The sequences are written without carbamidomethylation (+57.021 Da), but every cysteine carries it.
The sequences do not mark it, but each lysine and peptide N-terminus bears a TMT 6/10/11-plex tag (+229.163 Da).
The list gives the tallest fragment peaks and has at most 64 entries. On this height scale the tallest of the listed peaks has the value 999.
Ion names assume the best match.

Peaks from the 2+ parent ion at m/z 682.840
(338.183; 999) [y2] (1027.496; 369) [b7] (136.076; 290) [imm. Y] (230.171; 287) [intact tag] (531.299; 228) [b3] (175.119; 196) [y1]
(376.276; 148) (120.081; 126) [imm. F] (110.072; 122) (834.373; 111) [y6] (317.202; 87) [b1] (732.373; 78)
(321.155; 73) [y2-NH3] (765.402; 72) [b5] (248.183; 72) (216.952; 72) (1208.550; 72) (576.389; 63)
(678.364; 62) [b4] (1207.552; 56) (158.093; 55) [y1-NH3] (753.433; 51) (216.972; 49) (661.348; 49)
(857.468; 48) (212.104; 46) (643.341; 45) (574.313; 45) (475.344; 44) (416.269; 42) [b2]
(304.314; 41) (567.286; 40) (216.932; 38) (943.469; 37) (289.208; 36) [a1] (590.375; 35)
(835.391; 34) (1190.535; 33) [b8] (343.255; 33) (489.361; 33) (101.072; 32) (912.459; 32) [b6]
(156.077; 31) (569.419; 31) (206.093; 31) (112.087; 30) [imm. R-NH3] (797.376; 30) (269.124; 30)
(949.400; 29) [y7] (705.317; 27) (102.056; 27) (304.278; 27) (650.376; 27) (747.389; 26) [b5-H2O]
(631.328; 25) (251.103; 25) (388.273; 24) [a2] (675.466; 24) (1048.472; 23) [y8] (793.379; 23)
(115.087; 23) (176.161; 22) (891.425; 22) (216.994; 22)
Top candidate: SVDFSFDYR [99%]
Cleavages seen: 8 of 8
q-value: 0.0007
From protein: Protein disulfide-isomerase A4 (Pdia4, P38659)
Precursor neutral mass: 1363.665 Da
Order not fixed by the main ion series: none

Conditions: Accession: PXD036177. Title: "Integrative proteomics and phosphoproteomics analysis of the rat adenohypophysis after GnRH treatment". Sample organism: Rattus norvegicus. Protease for the digest: trypsin. How were the spectra acquired? On Q Exactive HF, using HCD.